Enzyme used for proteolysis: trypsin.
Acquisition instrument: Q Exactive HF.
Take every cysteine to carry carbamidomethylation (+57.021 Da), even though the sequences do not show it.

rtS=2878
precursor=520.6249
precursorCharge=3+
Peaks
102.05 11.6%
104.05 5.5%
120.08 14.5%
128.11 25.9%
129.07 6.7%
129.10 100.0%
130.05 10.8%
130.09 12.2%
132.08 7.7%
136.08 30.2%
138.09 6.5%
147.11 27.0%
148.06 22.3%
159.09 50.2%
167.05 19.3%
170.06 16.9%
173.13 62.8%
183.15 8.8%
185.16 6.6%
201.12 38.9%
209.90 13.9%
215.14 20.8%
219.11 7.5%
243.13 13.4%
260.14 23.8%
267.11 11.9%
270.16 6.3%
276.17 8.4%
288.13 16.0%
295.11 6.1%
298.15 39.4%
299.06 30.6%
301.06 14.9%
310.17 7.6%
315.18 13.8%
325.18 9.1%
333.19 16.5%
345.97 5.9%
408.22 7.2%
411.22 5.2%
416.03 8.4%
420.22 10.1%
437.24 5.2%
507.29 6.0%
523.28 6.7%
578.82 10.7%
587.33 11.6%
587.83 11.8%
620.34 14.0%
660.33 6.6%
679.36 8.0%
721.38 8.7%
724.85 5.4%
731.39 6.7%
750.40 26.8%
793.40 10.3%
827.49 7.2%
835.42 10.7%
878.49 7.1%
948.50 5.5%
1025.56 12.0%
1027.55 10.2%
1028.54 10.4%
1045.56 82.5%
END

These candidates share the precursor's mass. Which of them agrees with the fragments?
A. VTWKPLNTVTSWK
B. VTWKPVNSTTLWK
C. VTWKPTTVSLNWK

A - VTWKPLNTVTSWK. Matched b and y ions per candidate: 11 for A, 7 for B and 7 for C.

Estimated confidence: 99%
Ions assigned:
y1-H2O	129.10
y1-NH3	130.09
y1	147.11
imm W	159.09
a2	173.13
b2	201.12
y2-H2O	315.18
int(PLN)	325.18
y2	333.19
y3	420.22
y9++	523.28
y10-NH3++	578.82
y10++	587.33
y10++ iso1	587.83
y5	620.34
y6	721.38
y7	835.42
y8	948.50
y9-H2O	1027.55
y9-NH3	1028.54
y9	1045.56